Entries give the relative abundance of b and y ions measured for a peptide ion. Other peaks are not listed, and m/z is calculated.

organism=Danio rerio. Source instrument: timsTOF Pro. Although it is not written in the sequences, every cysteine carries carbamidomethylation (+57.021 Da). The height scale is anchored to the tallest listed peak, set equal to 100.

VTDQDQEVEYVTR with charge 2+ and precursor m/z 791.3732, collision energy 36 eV
201.1234 (12) "b(2)"
276.1666 (33) "y(2)"
316.1503 (47) "b(3)"
375.2350 (45) "y(3)"
444.2089 (52) "b(4)"
538.2984 (16) "y(4)"
559.2358 (44) "b(5)"
667.3409 (66) "y(5)"
766.4094 (100) "y(6)"
816.3370 (12) "b(7)"
915.4054 (38) "b(8)"
1023.5106 (10) "y(8)"
1138.5375 (20) "y(9)"
1266.5961 (46) "y(10)"

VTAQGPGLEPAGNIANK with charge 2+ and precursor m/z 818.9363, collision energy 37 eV
201.1234 (18) "b(2)"
261.1557 (46) "y(2)"
272.1605 (19) "b(3)"
332.1928 (43) "y(3)"
400.2191 (50) "b(4)"
445.2769 (41) "y(4)"
457.2405 (75) "b(5)"
554.2933 (10) "b(6)"
559.3198 (53) "y(5)"
611.3148 (37) "b(7)"
616.3413 (33) "y(6)"
687.3784 (21) "y(7)"
724.3988 (46) "b(8)"
784.4312 (100) "y(8)"
853.4414 (8) "b(9)"
913.4738 (55) "y(9)"
1026.5579 (25) "y(10)"
1083.5793 (9) "y(11)"
1180.6321 (33) "y(12)"
1192.5957 (9) "b(13)"
1237.6536 (11) "y(13)"

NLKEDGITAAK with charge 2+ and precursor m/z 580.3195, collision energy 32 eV
218.1499 (27) "y(2)"
228.1343 (16) "b(2)"
356.2292 (48) "b(3)"
390.2347 (79) "y(4)"
485.2718 (56) "b(4)"
503.3188 (22) "y(5)"
560.3402 (75) "y(6)"
600.2988 (100) "b(5)"
657.3203 (27) "b(6)"
675.3672 (81) "y(7)"
770.4043 (15) "b(7)"
804.4098 (58) "y(8)"
871.4520 (14) "b(8)"
932.5048 (33) "y(9)"
942.4891 (30) "b(9)"